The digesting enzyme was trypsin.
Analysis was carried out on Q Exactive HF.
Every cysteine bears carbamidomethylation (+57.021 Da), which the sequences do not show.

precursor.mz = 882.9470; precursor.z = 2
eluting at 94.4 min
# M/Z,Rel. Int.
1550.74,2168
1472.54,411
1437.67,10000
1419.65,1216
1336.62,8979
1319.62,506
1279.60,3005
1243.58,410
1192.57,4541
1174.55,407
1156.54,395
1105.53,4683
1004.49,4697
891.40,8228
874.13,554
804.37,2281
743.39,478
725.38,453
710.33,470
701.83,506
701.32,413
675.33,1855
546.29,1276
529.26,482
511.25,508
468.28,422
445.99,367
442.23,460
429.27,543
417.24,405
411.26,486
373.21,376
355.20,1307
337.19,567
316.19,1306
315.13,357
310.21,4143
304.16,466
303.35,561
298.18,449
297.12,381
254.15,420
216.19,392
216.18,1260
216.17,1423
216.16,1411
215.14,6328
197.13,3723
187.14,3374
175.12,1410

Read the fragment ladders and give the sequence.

From precursor m/z 882.9470 and charge 2+, the neutral mass comes to 1763.879 Da.

y series | from C-terminus | start H2O + H+ (19.018):
y1 175.12: +156.10 = R
y2 304.16: +129.04 = E
y3 417.24: +113.08 = L/I
y4 546.29: +129.05 = E
y5 675.33: +129.04 = E
y6 804.37: +129.04 = E
y7 891.40: +87.03 = S
y8 1004.49: +113.09 = L/I
y9 1105.53: +101.04 = T
y10 1192.57: +87.04 = S
y11 1279.60: +87.03 = S
y12 1336.62: +57.02 = G
y13 1437.67: +101.05 = T
y14 1550.74: +113.07 = L/I
MH+ exceeds the last y ion by 214.15, corresponding to maybe L/I + T; order not shown

Reading the b ions from the N-terminus, with a proton (1.007) as the start:
b2 215.14: +214.13 = maybe L/I + T; order not shown
b4 429.27: +214.13 = maybe L/I + T; order not shown

Together the steps give <214.13>LTGSSTLSEEELER, with each open stretch written as its mass. L = Leu or Ile.

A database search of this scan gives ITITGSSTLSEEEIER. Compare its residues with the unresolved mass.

IT weighs 214.132, for the gap of 214.13.
Calculated mass 1763.879 Da; observed 1763.879 Da.

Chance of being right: 0.99
Fragment assignments:
m/z 1437.67: y13
m/z 1336.62: y12
m/z 891.40: y7
m/z 215.14: b2
m/z 1004.49: y8
m/z 1105.53: y9
m/z 1192.57: y10
m/z 310.21: b3-H2O
m/z 197.13: b2-H2O
m/z 187.14: a2
m/z 1279.60: y11
m/z 804.37: y6
m/z 1550.74: y14
m/z 675.33: y5
m/z 175.12: y1
m/z 316.19: TIT internal
m/z 546.29: y4
m/z 1419.65: y13-H2O
m/z 429.27: b4
m/z 411.26: b4-H2O
m/z 529.26: y4-NH3
m/z 743.39: b8-H2O
m/z 710.33: y13-H2O++
m/z 304.16: y2
m/z 298.18: TIT-H2O internal
m/z 468.28: b5-H2O
m/z 1174.55: y10-H2O
m/z 417.24: y3
m/z 373.21: TITG internal